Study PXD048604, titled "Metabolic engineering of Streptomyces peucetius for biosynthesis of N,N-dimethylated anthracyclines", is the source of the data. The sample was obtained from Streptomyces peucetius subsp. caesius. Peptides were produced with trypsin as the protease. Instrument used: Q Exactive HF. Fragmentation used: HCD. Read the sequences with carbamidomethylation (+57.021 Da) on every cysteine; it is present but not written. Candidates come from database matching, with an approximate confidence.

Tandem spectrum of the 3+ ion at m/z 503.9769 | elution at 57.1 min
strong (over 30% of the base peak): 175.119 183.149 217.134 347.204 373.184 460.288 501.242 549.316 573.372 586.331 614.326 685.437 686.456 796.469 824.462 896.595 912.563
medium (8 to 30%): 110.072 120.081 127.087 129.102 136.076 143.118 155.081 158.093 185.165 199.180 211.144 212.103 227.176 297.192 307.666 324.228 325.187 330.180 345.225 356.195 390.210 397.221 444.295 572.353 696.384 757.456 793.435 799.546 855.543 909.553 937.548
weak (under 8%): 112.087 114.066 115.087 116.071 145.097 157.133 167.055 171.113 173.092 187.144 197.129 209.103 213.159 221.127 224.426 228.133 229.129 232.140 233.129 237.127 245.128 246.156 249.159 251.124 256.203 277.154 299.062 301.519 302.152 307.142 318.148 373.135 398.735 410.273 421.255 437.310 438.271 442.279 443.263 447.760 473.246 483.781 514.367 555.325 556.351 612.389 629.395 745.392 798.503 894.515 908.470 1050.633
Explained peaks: [(112.087, "immonium R-NH3"), (145.097, "internal-TA-CO"), (155.081, "internal-TA-H2O"), (158.093, "y(1)-NH3"), (173.092, "internal-TA"), (175.119, "y(1)"), (183.149, "internal-LP-CO"), (199.180, "internal-II-CO"), (211.144, "internal-LP"), (227.176, "internal-II"), (229.129, "y(2)-NH3"), (246.156, "y(2)"), (251.124, "b(4)(2+)"), (307.666, "b(5)(2+)"), (324.228, "internal-LPI"), (330.180, "y(3)-NH3"), (347.204, "y(3)"), (356.195, "b(6)(2+)"), (373.184, "b(3)"), (437.310, "internal-LPII"), (442.279, "y(4)-H2O"), (443.263, "y(4)-NH3"), (460.288, "y(4)"), (473.246, "a(4)"), (501.242, "b(4)"), (556.351, "y(5)-NH3"), (573.372, "y(5)"), (586.331, "a(5)"), (614.326, "b(5)"), (686.456, "y(6)"), (796.469, "a(7)"), (799.546, "y(7)"), (824.462, "b(7)"), (896.595, "y(8)"), (909.553, "a(8)"), (937.548, "b(8)"), (1050.633, "b(9)")]
Proposed peptide: RTDQLPIILLTAR (confidence 0.99)
Formula: C67H120N20O19 | Theoretical neutral mass: 1508.9039 Da | Error: +3.3 ppm | Matched intensity: 59% | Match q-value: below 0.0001 | Source protein: Two-component system response regulator AfsQ1 (afsQ1, A0ABY6IHY3) | Taxon: Streptomyces peucetius
Likely also present: LVPFGAFVR/2 at m/z 503.30, with b(2) 213.159, y(3) 421.255, y(5) 549.316, y(6) 696.384, y(7) 793.435